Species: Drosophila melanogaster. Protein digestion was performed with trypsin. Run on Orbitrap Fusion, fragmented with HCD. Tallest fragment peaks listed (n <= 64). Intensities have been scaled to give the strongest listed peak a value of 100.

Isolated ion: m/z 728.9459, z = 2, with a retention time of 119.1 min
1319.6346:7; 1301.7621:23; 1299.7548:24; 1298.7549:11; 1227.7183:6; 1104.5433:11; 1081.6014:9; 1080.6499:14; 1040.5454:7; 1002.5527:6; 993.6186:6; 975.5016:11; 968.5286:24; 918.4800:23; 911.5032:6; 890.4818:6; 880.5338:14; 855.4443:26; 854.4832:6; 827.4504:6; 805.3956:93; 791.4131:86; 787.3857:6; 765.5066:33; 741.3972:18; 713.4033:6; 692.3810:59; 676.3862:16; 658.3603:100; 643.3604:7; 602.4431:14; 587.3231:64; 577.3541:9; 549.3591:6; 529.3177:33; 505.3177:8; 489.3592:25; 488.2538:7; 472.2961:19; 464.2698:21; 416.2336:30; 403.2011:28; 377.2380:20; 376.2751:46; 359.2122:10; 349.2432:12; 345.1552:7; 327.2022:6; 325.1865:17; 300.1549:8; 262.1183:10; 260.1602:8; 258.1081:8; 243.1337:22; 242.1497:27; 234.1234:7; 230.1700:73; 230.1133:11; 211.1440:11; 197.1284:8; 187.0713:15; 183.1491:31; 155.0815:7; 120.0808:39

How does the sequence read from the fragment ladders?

Neutral precursor mass: 1455.877 Da, from m/z 728.9459 at charge 2+.

The y ions, taken from the C-terminus, build up from water plus a proton (19.018):
y1 376.2751: +357.2573 = K(+229.16)
y2 489.3592: +113.0841 = L/I
y3 602.4431: +113.0839 = L/I
y4 765.5066: +163.0635 = Y
y5 880.5338: +115.0272 = D
y6 993.6186: +113.0848 = L/I
y7 1080.6499: +87.0313 = S
Gap from the last y ion to MH+: 376.23 = F with the terminal +229.16

b ions: N-terminus first, starting mass one proton (1.007):
b1 377.2380: +376.2307 = F with the terminal +229.16
b2 464.2698: +87.0318 = S
b3 577.3541: +113.0843 = L/I
b4 692.3810: +115.0269 = D
b5 855.4443: +163.0633 = Y
b6 968.5286: +113.0843 = L/I
Interval from the last b ion to the full peptide (MH+ less H2O): 470.35 = perhaps K(+229.16) + L/I (order unknown)

matched_peptide = (tmt)-FSIDYLLK(tmt); calculated_mass = 1455.874 Da. These steps cannot tell L from I.

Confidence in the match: confident, 99%
Assignments: F immonium (120.08) | whole tag (230.17) | a1 (349.24) | y1 (376.28) | b1 (377.24) | b2 (464.27) | y2 (489.36) | a3 (549.36) | b3 (577.35) | y3 (602.44) | b4 (692.38) | y4 (765.51) | a5 (827.45) | b5 (855.44) | y5 (880.53) | b6 (968.53) | y6 (993.62) | y7 (1080.65)